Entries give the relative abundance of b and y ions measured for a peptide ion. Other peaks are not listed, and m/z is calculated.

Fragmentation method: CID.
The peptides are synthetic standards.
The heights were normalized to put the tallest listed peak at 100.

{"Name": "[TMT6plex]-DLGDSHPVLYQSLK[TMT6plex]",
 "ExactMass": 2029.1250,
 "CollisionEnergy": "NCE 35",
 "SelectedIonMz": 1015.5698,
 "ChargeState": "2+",
 "MZ": [345.197, 376.276, 458.281, 476.240, 489.360, 515.303, 525.775, 576.392, 582.317, 588.863, 630.330, 700.909, 704.450, 717.362, 727.878, 771.393, 827.936, 843.475, 854.421, 867.514, 951.473, 980.598, 1050.542, 1079.666, 1163.626, 1176.719, 1313.778, 1326.689, 1400.810, 1454.748, 1541.780, 1572.858, 1654.864, 1685.942],
 "relInt": [9, 15, 7, 1, 9, 6, 2, 15, 3, 2, 83, 2, 16, 17, 1, 1, 5, 25, 49, 26, 14, 26, 13, 7, 13, 100, 10, 9, 58, 7, 2, 4, 5, 5],
 "label": ["b1", "y1", "b2", "b7^2+", "y2", "b3", "b8^2+", "y3", "b9^2+", "y8^2+", "b4", "y10^2+", "y4", "b5", "b11^2+", "b12^2+", "b13^2+", "y13^2+", "b6", "y5", "b7", "y6", "b8", "y7", "b9", "y8", "y9", "b10", "y10", "b11", "b12", "y12", "b13", "y13"]}

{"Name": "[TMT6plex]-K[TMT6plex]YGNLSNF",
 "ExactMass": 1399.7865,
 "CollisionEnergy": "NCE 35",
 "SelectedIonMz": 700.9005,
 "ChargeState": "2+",
 "MZ": [280.129, 461.282, 517.824, 561.340, 587.428, 618.361, 651.310, 750.491, 807.513, 814.373, 921.556, 1034.640, 1121.672],
 "relInt": [2, 21, 14, 36, 10, 100, 1, 2, 1, 3, 4, 4, 3],
 "label": ["y2", "b4^2+", "b5^2+", "b6^2+", "b1", "b7^2+", "y6", "b2", "b3", "y7", "b4", "b5", "b6"]}

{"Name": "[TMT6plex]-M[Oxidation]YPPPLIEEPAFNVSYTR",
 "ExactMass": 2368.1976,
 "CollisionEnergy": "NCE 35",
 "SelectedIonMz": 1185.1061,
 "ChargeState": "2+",
 "MZ": [377.206, 526.262, 540.269, 625.330, 637.322, 713.354, 734.374, 739.373, 818.422, 866.949, 886.442, 915.475, 944.511, 957.479, 997.007, 1054.532, 1057.595, 1312.617, 1315.681, 1425.701, 1483.770, 1538.785, 1630.839, 1635.838, 1732.891, 1744.882, 1829.943, 1843.950, 1993.007],
 "relInt": [8, 3, 29, 1, 4, 1, 1, 4, 2, 19, 3, 57, 4, 2, 15, 43, 7, 13, 14, 9, 1, 2, 2, 9, 24, 1, 100, 3, 12],
 "label": ["b1", "y4", "b2", "y5", "b3", "y12^2+", "b4", "y6", "y14^2+", "y15^2+", "y7", "y16^2+", "b6", "y8", "y17^2+", "y9", "b7", "y11", "b9", "y12", "b11", "y13", "b12", "y14", "y15", "b13", "y16", "b14", "y17"]}

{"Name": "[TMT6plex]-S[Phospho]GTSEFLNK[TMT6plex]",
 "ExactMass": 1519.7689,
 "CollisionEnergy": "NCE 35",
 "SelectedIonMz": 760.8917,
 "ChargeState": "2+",
 "MZ": [375.739, 376.276, 397.169, 454.190, 483.777, 490.319, 555.238, 562.811, 603.403, 642.270, 750.471, 771.312, 879.514, 918.381, 966.546, 1031.465, 1067.593, 1124.615, 1145.508],
 "relInt": [4, 43, 49, 3, 2, 62, 10, 2, 52, 4, 42, 12, 32, 26, 45, 28, 15, 100, 24],
 "label": ["y4^2+", "y1", "b1", "b2", "y6^2+", "y2", "b3", "y8^2+", "y3", "b4", "y4", "b5", "y5", "b6", "y6", "b7", "y7", "y8", "b8"]}

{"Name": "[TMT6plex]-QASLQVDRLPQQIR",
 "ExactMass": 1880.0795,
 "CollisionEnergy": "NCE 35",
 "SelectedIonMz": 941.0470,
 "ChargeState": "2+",
 "MZ": [358.229, 429.266, 455.783, 516.298, 564.322, 620.864, 629.382, 641.373, 683.402, 726.918, 733.420, 754.457, 757.441, 762.436, 797.449, 853.991, 856.509, 910.558, 971.536, 1025.585, 1127.637, 1240.721, 1465.832, 1593.891, 1706.975],
 "relInt": [8, 6, 2, 8, 2, 1, 7, 15, 1, 1, 4, 26, 15, 4, 11, 25, 9, 100, 75, 1, 9, 7, 2, 2, 11],
 "label": ["b1", "b2", "y7^2+", "b3", "b8^2+", "b9^2+", "b4", "y5", "y11^2+", "y12^2+", "b11^2+", "y6", "b5", "y13^2+", "b12^2+", "b13^2+", "b6", "y7", "b7", "y8", "b8", "b9", "b11", "b12", "b13"]}

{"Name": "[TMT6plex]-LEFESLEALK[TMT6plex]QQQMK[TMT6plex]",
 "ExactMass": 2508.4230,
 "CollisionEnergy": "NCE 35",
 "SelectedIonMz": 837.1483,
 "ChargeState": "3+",
 "MZ": [343.254, 376.276, 472.297, 507.316, 619.365, 624.879, 635.375, 681.421, 716.939, 748.408, 763.433, 781.460, 809.976, 874.006, 881.518, 891.492, 938.035, 946.040, 948.524, 1002.064, 1019.574, 1067.585, 1077.567, 1084.095, 1148.604, 1248.750, 1261.688, 1361.834, 1432.871],
 "relInt": [21, 47, 39, 34, 21, 34, 37, 26, 100, 45, 32, 39, 71, 39, 84, 47, 45, 45, 18, 58, 87, 32, 53, 89, 32, 13, 16, 5, 5],
 "label": ["b1", "y1", "b2", "y2", "b3", "y6^2+", "y3", "y7^2+", "y8^2+", "b4", "y4", "y9^2+", "b10^2+", "b11^2+", "y11^2+", "y5", "b12^2+", "y12^2+", "b6", "b13^2+", "y13^2+", "b14^2+", "b7", "y14^2+", "b8", "y6", "b9", "y7", "y8"]}

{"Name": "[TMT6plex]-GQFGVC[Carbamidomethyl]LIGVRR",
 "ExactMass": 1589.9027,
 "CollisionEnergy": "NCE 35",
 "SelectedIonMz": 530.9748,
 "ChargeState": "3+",
 "MZ": [175.119, 244.159, 287.192, 300.701, 331.220, 357.243, 415.250, 430.288, 437.258, 486.792, 487.310, 515.303, 562.319, 588.837, 600.394, 619.340, 652.866, 708.903, 713.478, 718.409, 873.509, 878.439, 991.523, 1104.607, 1161.629, 1260.697],
 "relInt": [14, 3, 1, 6, 4, 7, 11, 4, 11, 3, 27, 5, 6, 5, 14, 30, 3, 83, 4, 100, 2, 15, 11, 2, 1, 2],
 "label": ["y1", "y4^2+", "b1", "y5^2+", "y2", "y6^2+", "b2", "y3", "y7^2+", "y8^2+", "y4", "y9^2+", "b3", "y10^2+", "y5", "b4", "y11^2+", "b11^2+", "y6", "b5", "y7", "b6", "b7", "b8", "b9", "b10"]}

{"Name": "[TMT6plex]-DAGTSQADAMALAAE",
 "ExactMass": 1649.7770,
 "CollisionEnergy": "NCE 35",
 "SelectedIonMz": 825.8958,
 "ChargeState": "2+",
 "MZ": [345.197, 403.219, 473.256, 474.256, 574.303, 605.296, 661.335, 676.333, 789.394, 791.360, 860.431, 862.398, 975.458, 990.456, 1046.495, 1177.536, 1178.536, 1248.573, 1361.657],
 "relInt": [22, 22, 22, 33, 22, 22, 22, 22, 100, 44, 11, 22, 22, 11, 33, 56, 22, 44, 33],
 "label": ["b1", "y4", "b3", "y5", "b4", "y6", "b5", "y7", "b6", "y8", "b7", "y9", "b8", "y10", "b9", "b10", "y12", "b11", "b12"]}

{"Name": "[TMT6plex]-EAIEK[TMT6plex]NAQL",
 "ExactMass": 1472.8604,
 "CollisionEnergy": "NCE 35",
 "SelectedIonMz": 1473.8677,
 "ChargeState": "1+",
 "MZ": [430.250, 543.334, 672.377, 802.498, 931.541, 1029.635, 1044.625, 1115.662, 1143.677, 1214.714, 1342.773],
 "relInt": [3, 5, 14, 24, 19, 39, 10, 42, 72, 64, 100],
 "label": ["b2", "b3", "b4", "y5", "y6", "b5", "y7", "y8", "b6", "b7", "b8"]}

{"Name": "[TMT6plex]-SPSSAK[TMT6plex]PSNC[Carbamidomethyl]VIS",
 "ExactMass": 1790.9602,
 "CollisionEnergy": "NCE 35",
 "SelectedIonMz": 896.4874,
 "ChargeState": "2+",
 "MZ": [317.202, 501.287, 508.811, 557.337, 588.319, 600.853, 646.348, 657.875, 659.356, 737.890, 776.361, 787.424, 843.966, 1016.614, 1133.619, 1204.656, 1291.688, 1314.742, 1475.773],
 "relInt": [8, 1, 6, 2, 3, 3, 1, 8, 6, 51, 15, 100, 93, 30, 5, 2, 2, 1, 15],
 "label": ["b1", "b3", "b6^2+", "b7^2+", "b4", "b8^2+", "y10^2+", "b9^2+", "b5", "b10^2+", "y7", "b11^2+", "b12^2+", "b6", "y8", "y9", "y10", "b9", "y12"]}

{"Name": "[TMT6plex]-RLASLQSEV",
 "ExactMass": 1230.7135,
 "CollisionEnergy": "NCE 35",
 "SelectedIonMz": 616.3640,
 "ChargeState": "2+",
 "MZ": [329.216, 334.161, 386.271, 449.787, 462.219, 493.303, 499.355, 557.825, 570.393, 657.424, 770.509, 898.567, 985.599, 1114.642],
 "relInt": [3, 1, 6, 25, 2, 17, 3, 100, 6, 3, 7, 16, 5, 3],
 "label": ["b4^2+", "y3", "b1", "b6^2+", "y4", "b7^2+", "b2", "b8^2+", "b3", "b4", "b5", "b6", "b7", "b8"]}

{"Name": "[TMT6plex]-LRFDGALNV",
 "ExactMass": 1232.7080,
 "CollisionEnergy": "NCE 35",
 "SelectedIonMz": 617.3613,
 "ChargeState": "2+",
 "MZ": [232.129, 345.213, 381.229, 409.740, 445.258, 473.272, 499.355, 501.800, 558.822, 761.451, 889.509, 891.468, 1002.593, 1116.636],
 "relInt": [2, 4, 41, 1, 4, 1, 1, 15, 100, 10, 5, 1, 10, 1],
 "label": ["y2", "y3", "b4^2+", "b5^2+", "b6^2+", "y5", "b2", "b7^2+", "b8^2+", "b4", "b6", "y8", "b7", "b8"]}